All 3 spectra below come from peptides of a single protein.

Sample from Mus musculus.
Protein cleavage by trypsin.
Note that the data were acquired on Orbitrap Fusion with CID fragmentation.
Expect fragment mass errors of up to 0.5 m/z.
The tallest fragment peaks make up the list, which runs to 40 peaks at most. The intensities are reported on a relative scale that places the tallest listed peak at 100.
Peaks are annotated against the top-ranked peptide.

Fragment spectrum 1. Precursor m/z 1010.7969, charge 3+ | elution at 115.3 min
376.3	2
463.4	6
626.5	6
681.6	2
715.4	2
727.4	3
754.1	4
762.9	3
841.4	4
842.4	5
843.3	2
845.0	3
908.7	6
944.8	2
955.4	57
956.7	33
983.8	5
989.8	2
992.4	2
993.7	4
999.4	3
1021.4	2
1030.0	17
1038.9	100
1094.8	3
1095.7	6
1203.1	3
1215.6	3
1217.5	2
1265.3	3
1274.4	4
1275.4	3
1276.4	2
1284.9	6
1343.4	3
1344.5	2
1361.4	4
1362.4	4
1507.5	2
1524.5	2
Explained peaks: 376.3 y1, 463.4 y2, 626.5 y3, 727.4 y4, 841.4 y5, 1217.5 y8, 1361.4 y10, 762.9 y11(2+), 908.7 y13(2+), 989.8 y14(2+), 1038.9 y15(2+), 1265.3 y19(2+), 842.4 b7, 955.4 b8, 1215.6 b10, 1203.1 b20(2+), 843.3 b7 M+1, 1362.4 y10 M+1
Proposed sequence: TREDGPWIPYQYYSGSC(cam)ENTYSK(tmt) [firm, 99%]

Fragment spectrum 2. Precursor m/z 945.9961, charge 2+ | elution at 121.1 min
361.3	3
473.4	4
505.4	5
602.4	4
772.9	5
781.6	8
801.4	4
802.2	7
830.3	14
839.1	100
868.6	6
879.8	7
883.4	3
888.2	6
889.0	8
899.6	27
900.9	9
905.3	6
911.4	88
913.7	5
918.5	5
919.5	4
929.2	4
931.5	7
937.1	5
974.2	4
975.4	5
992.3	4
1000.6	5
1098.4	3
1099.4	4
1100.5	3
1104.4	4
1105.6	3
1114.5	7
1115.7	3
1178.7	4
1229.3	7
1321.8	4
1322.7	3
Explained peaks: 473.4 y2, 899.6 y6, 1000.6 y7, 1114.5 y8, 839.1 y13(2+), 992.3 b9, 781.6 y12-H2O(2+), 975.4 b9-NH3, 830.3 y13-H2O(2+) or y13-NH3(2+), 937.1 parent-H2O(2+), 1115.7 y8 M+1
Proposed sequence: TLPTGC(cam)FNTPSIEK(tmt)P [firm, 99%]

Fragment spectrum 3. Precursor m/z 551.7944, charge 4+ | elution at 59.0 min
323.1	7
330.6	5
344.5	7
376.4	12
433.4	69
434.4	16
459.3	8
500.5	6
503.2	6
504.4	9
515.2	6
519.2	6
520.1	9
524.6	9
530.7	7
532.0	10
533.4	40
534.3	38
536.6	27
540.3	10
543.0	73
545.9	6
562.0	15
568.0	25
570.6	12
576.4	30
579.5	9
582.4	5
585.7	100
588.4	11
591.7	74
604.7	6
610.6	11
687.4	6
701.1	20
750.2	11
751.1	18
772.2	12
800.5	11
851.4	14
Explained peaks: 376.4 y1, 433.4 y2, 504.4 y3, 579.5 y9(2+), 459.3 b2, 588.4 b3, 687.4 b4, 344.5 b4(2+), 524.6 b7(2+), 772.2 b11(2+), 568.0 b13(3+), 591.7 b14(3+), 610.6 b15(3+), 434.4 y2 M+1
Proposed sequence: TK(tmt)EVVC(cam)THC(cam)PTGTAGK(tmt) [firm, 99%]

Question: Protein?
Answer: Laminin subunit gamma-1 (Lamc1, P02468).